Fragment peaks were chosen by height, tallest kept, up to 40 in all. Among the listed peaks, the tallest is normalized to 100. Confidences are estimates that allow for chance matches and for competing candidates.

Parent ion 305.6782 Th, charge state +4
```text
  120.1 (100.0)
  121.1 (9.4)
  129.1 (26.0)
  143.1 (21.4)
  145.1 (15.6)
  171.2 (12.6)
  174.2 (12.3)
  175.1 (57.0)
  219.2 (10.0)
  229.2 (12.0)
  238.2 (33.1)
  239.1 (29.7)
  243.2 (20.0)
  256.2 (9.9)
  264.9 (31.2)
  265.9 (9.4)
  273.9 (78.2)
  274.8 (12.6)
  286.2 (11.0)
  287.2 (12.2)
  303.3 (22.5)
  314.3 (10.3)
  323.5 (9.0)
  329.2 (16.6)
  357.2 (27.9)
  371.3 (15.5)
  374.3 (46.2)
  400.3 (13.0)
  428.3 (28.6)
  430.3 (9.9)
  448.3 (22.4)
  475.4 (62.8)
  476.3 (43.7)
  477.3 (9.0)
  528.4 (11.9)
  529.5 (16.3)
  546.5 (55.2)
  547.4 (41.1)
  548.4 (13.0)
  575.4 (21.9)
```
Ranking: {"VRDGFVATAKR": 0.99}
Modified residues: none; Error: +0.3 ppm; Bond coverage: 9 of 10; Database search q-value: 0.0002; Measured neutral mass: 1218.684 Da; Residues the ladder does not order: V1-R2
Fragment ions: 120.1 imm(F); 175.1 y1; 238.2 b2-H2O or y4 2+; 256.2 b2; 264.9 y7 3+ or y5-H2O 2+; 273.9 y5 2+; 303.3 y2; 323.5 y6 2+; 371.3 b3; 374.3 y3; 400.3 a4; 428.3 b4; 475.4 y4; 546.5 y5; 575.4 b5

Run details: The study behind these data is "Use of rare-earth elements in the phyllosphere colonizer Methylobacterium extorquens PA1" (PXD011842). Taxonomy: Methylorubrum extorquens PA1. Recorded for this sample: strain: PA1; material: bacterial cells. Proteins were proteolysed with trypsin. Acquisition details: instrument Orbitrap Fusion, fragmentation HCD. Expect fragment mass errors of up to 0.5 m/z.